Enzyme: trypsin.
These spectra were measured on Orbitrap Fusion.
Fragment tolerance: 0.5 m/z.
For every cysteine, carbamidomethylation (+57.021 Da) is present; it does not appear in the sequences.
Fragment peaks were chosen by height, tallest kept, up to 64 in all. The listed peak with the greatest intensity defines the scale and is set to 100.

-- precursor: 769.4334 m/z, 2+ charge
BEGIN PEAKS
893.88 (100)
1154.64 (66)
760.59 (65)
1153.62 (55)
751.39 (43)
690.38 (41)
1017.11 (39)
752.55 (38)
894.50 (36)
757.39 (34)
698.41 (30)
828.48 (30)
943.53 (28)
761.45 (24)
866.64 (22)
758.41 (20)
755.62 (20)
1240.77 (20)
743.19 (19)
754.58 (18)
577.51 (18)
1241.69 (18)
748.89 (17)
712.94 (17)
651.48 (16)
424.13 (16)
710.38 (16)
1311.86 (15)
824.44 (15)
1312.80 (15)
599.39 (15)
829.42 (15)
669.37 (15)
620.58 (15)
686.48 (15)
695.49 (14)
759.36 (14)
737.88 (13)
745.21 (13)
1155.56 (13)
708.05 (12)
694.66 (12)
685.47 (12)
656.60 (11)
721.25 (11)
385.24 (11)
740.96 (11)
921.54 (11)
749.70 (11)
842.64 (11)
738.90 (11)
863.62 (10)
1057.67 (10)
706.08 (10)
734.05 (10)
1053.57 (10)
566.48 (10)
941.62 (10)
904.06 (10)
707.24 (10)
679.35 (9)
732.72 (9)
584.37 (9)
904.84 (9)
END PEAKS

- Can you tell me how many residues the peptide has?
  Length: 15 residues.

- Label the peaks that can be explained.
  599.39 y5, 686.48 y6 +S, 757.39 y7 +A, 828.48 y8 +A, 941.62 y9 +I, 1153.62 y11 +PD, 577.51 y11(2+), 1240.77 y12 +S, 1311.86 y13 +A, 656.60 y13(2+), 712.94 y14(2+) +L, 385.24 b4, 710.38 b7 +PDI, 669.37 y6-NH3, 921.54 b10-H2O, 760.59 prec-H2O(2+), 758.41 y7 M+1, 829.42 y8 M+1, 1241.69 y12 M+1, 1312.80 y13 M+1

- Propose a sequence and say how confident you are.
  ILASPDIAASLQNPK
Assignment confidence: 99%
Not ruled out: nothing close

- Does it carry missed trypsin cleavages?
  No.

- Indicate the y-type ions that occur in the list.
  y5, y6, y7, y8, y9, y11, y12, y13 and y14.

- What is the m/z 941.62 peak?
  You are looking at y9 at m/z 941.62, which corresponds to the last 9 residues (IAASLQNPK), charge 1+.